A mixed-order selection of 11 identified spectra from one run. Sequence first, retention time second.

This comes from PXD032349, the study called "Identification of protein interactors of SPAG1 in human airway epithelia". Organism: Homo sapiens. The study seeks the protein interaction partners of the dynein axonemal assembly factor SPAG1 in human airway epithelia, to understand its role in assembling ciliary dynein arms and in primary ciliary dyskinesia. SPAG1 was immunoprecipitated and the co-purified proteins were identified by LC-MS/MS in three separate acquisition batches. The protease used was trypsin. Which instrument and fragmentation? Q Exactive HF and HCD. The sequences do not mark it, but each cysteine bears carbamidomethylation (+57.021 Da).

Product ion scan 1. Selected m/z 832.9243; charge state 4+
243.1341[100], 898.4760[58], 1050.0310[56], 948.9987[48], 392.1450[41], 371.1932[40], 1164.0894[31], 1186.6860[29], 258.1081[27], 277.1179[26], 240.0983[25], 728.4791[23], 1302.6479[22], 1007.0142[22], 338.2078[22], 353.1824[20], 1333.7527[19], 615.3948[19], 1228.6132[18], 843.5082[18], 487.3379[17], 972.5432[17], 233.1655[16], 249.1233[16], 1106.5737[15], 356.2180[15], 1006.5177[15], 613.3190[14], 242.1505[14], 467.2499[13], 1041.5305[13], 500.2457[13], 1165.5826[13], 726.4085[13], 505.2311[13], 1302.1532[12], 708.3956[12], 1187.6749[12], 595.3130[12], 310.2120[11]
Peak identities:
487.3379	y4
615.3948	y5
728.4791	y6
843.5082	y7
972.5432	y8
1186.6860	y10
1333.7527	y11
898.4760	y15++
948.9987	y16++
1006.5177	y17++
1050.0310	y18++
1106.5737	y19++
1164.0894	y20++
1228.6132	y21++
1302.1532	y22++
243.1341	b2
356.2180	b3
613.3190	b5
726.4085	b6
1041.5305	y18-NH3++
338.2078	b3-H2O
467.2499	b4-H2O
595.3130	b5-H2O
708.3956	b6-H2O
240.0983	EQ-H2O internal
242.1505	QL internal
249.1233	FT internal
258.1081	EQ internal
277.1179	FE internal
353.1824	IEQ-H2O internal
371.1932	IEQ internal
392.1450	FED internal
505.2311	LFED internal
1007.0142	y17++ 13C
1302.6479	y22++ 13C
Top hit: ELIEQLFEDLSDTPNNHFTLEDIQALKR
Certainty: 0.99
Elution time: 102.4 minutes

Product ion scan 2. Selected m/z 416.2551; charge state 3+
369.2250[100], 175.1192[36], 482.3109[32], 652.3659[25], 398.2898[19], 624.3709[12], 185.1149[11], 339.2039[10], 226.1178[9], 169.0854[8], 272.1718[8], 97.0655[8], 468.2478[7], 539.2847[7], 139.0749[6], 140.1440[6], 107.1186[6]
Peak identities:
175.1192	y1
272.1718	y2
369.2250	y3
185.1149	y3++
482.3109	y4
339.2039	b3
652.3659	b6
624.3709	a6
226.1178	PQ internal
468.2478	PQLE internal
539.2847	PQLEA internal
Top hit: LPQLEALLPPR
Certainty: 0.99
Elution time: 73.0 minutes

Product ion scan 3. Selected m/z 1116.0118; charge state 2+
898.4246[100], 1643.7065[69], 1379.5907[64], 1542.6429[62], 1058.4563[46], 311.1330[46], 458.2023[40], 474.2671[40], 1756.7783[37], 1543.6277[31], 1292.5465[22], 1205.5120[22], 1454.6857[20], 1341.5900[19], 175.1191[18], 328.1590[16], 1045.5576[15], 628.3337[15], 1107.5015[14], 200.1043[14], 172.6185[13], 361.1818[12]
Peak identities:
175.1191	y1
361.1818	y3
474.2671	y4
898.4246	y8
1058.4563	y9
1205.5120	y10
1292.5465	y11
1379.5907	y12
1542.6429	y13
1643.7065	y14
1756.7783	y15
200.1043	b2
328.1590	b4
311.1330	b4-NH3
458.2023	b5-NH3
1107.5015	p-NH3++
Top hit: QAGAFLTYSSFCPPDDLADR
Certainty: 0.99
Elution time: 77.7 minutes

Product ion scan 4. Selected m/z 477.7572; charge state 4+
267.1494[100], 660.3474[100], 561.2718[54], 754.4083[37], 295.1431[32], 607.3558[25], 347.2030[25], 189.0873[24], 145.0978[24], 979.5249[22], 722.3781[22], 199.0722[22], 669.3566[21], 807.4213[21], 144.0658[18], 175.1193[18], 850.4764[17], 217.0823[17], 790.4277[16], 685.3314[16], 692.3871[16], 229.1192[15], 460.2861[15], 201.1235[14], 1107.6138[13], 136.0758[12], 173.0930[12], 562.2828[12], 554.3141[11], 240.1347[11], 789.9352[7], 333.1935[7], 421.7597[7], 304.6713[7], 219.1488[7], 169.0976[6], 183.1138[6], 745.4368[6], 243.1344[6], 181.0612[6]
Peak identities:
175.1193	y1
347.2030	y3
460.2861	y4
607.3558	y5
722.3781	y6
850.4764	y7
979.5249	y8
1107.6138	y9
554.3141	y9++
669.3566	y11++
754.4083	y13++
789.9352	y14++
229.1192	b2
660.3474	y11-H2O++
201.1235	a2
145.0978	TA-CO internal
173.0930	TA internal
189.0873	DT-CO internal
199.0722	DT-H2O internal
217.0823	DT internal
Top hit: IDTAGLTEKEKDFLATR
Certainty: 0.99
Elution time: 48.6 minutes

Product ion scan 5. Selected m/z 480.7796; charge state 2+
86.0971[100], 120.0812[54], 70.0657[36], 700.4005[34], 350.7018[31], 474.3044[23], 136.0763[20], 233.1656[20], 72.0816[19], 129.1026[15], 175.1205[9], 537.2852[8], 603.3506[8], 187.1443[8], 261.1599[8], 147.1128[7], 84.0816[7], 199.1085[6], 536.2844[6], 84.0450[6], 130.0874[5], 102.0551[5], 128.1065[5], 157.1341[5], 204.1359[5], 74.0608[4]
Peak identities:
175.1205	y1
474.3044	y4
603.3506	y5
700.4005	y6
350.7018	y6++
261.1599	b2
233.1656	a2
70.0657	Imm-P
72.0816	Imm-V
84.0450	Imm-E-H2O
86.0971	Imm-L/I
102.0551	Imm-E
120.0812	Imm-F
Top hit: LFPESVIR
Certainty: 0.95
Elution time: 49.0 minutes

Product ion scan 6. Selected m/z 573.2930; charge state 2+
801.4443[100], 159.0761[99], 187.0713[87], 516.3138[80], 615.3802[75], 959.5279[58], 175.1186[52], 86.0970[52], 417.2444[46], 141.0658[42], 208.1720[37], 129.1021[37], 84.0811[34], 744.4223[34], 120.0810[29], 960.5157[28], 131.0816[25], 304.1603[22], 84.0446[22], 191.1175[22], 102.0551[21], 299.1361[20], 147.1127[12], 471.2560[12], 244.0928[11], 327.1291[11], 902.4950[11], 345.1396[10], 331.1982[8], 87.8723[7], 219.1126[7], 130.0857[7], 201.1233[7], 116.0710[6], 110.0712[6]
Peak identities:
175.1186	y1
304.1603	y2
417.2444	y3
516.3138	y4
615.3802	y5
744.4223	y6
801.4443	y7
902.4950	y8
187.0713	b2
244.0928	b3
345.1396	b4
471.2560	y9-H2O++
327.1291	b4-H2O
159.0761	a2
84.0446	Imm-E-H2O
86.0970	Imm-L/I
102.0551	Imm-E
Top hit: GEGTGEVVLER
Certainty: 0.99
Elution time: 23.8 minutes

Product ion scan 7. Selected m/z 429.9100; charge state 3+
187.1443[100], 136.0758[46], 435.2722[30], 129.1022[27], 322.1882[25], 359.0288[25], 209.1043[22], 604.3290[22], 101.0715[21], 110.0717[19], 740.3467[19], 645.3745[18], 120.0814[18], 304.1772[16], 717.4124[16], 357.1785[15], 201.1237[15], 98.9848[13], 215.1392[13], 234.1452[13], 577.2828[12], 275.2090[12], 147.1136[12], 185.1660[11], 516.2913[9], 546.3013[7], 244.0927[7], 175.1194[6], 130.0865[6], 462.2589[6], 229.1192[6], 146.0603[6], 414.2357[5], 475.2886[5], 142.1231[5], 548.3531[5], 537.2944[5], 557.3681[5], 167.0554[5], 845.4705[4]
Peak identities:
147.1136	y1
275.2090	y2
475.2886	y4
604.3290	y5
717.4124	y6
845.4705	y7
537.2944	y9++
215.1392	b2
129.1022	y1-H2O
130.0865	y1-NH3
414.2357	y7-H2O++
187.1443	a2
357.1785	LDQ internal
101.0715	Imm-Q
Top hit: TILDQLEAEKK
Certainty: 0.99
Elution time: 43.2 minutes

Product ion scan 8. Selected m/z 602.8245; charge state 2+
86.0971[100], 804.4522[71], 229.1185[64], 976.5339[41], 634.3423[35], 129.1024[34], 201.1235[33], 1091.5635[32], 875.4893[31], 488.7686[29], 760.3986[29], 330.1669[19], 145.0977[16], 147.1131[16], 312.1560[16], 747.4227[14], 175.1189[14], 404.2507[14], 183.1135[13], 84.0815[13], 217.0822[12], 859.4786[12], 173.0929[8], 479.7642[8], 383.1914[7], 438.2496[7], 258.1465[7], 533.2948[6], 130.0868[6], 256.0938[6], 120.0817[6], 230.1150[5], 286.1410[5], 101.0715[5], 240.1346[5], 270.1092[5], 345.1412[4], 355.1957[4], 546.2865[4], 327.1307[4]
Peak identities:
147.1131	y1
404.2507	y3
533.2948	y4
634.3423	y5
747.4227	y6
804.4522	y7
875.4893	y8
438.2496	y8++
976.5339	y9
488.7686	y9++
1091.5635	y10
546.2865	y10++
229.1185	b2
330.1669	b3
129.1024	y1-H2O
130.0868	y1-NH3
258.1465	y2-H2O
479.7642	y9-H2O++
312.1560	b3-H2O
383.1914	b4-H2O
201.1235	a2
145.0977	TA-CO internal
173.0929	TA internal
217.0822	DT internal
230.1150	TAG internal
345.1412	DTAG internal
84.0815	Imm-K-NH3
86.0971	Imm-L/I
Top hit: IDTAGLTEKEK
Certainty: 0.99
Elution time: 15.0 minutes

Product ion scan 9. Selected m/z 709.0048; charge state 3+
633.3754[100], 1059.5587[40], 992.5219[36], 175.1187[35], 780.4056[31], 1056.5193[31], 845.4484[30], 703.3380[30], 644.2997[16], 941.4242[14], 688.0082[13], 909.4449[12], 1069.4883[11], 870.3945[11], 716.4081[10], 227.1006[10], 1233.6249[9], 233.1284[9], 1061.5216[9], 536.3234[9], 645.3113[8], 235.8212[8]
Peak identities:
175.1187	y1
536.3234	y4
633.3754	y5
780.4056	y6
909.4449	y7
1056.5193	y8
644.2997	b5
870.3945	b7
941.4242	b8
1069.4883	b9
716.4081	y6-CH4SO
845.4484	y7-CH4SO
992.5219	y8-CH4SO
227.1006	PE internal
Top hit: EKDRDPEAQFEM[Oxidation]PYVVR
Certainty: 0.99
Elution time: 36.2 minutes

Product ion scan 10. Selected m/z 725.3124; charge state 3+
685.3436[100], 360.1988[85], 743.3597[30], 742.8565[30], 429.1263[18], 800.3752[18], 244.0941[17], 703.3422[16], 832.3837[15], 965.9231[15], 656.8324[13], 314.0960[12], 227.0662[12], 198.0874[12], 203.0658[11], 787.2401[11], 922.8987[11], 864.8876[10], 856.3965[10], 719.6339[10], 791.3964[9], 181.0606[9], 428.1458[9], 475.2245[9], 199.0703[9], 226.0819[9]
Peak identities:
360.1988	y3
475.2245	y4
703.3422	y6
832.3837	y7
656.8324	y11++
685.3436	y12++
742.8565	y13++
800.3752	y14++
864.8876	y15++
965.9231	y17++
244.0941	b2
226.0819	b2-H2O
227.0662	b2-NH3
314.0960	b3-NH3
428.1458	b4-H2O
429.1263	b4-NH3
787.2401	b7-H2O
719.6339	p-NH3+++
203.0658	DS internal
743.3597	y13++ 13C
Top hit: QDSDEDDGPQRVEEVDQGR
Certainty: 0.99
Elution time: 22.5 minutes

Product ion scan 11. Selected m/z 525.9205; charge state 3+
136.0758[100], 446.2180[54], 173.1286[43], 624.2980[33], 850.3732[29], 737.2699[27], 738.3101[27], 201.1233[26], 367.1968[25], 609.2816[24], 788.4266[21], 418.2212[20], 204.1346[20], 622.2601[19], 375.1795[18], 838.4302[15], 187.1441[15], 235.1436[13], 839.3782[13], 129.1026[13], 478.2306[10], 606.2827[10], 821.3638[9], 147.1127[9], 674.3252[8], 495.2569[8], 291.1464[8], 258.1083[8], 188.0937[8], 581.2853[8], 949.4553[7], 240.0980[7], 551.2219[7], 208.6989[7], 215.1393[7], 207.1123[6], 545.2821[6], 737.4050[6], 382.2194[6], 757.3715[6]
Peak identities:
147.1127	y1
204.1346	y2
367.1968	y3
495.2569	y4
624.2980	y5
838.4302	y7
375.1795	b3
188.0937	b3++
446.2180	b4
609.2816	b5
839.3782	b7
129.1026	y1-H2O
478.2306	y4-NH3
606.2827	y5-H2O
949.4553	y8-H2O
382.2194	b4-CH4SO
545.2821	b5-CH4SO
674.3252	b6-CH4SO
821.3638	b7-H2O
418.2212	a4
581.2853	a5
187.1441	TL-CO internal
215.1393	TL internal
240.0980	EQ-H2O internal
258.1083	EQ internal
136.0758	Imm-Y
Top hit: RAM[Oxidation]AYETLEQYGK
Certainty: 0.99
Elution time: 26.1 minutes